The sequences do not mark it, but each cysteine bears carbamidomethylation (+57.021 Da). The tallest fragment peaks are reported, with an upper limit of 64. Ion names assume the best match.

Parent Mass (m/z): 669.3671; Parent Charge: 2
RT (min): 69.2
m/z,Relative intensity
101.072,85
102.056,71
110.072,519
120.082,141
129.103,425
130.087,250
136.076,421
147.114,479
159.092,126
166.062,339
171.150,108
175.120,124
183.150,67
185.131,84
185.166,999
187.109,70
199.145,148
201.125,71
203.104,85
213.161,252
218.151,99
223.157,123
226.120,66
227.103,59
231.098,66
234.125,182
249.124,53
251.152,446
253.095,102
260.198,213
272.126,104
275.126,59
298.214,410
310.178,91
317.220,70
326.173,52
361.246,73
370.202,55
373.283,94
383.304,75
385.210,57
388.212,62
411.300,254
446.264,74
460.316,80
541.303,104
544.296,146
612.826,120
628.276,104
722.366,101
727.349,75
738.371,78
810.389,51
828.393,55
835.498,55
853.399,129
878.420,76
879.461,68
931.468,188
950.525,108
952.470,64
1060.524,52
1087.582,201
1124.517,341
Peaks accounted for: 147.11 y1 +K | 260.20 y2 +I | 361.25 y3 +T | 460.32 y4 +V | 835.50 y7 +FLD | 950.53 y8 +D | 1087.58 y9 +H | 544.30 y9++ | 612.83 y10++ +H | 251.15 b2 +IH | 388.21 b3 +H | 878.42 b7 | 129.10 y1-H2O | 130.09 y1-NH3 | 370.20 b3-H2O | 1060.52 b9-H2O | 223.16 a2 | 110.07 immonium H | 120.08 immonium F
Hits:
1. IHHDFLDVTIK	0.99
Molecular formula: C62H96N16O17
Calculated monoisotopic mass: 1336.7139 Da
Explained intensity: 36%
Bonds covered: 8 of 10
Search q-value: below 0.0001
Protein: Oxidoreductase (CAALFM_C401510WA, Q5AML3)
Observed mass: 1336.720 Da
Probably mixed in: LVGDVDYEEVAK, 2+, precursor 668.84. Ions: 213.16 b2 | 218.15 y2 | 317.22 y3 | 385.21 b4 | 446.26 y4 | 738.37 y6 | 853.40 y7 | 952.47 y8 | 1124.52 y10

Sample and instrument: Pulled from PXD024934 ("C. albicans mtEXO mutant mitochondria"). Origin (species): Candida albicans. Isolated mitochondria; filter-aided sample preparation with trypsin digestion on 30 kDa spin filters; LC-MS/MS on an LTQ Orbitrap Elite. Conditions of this sample: material: isolated mitochondria; extract: FASP trypsin digest. Protease: trypsin. The mass spectrometer used was LTQ Orbitrap Elite, with HCD as the fragmentation method.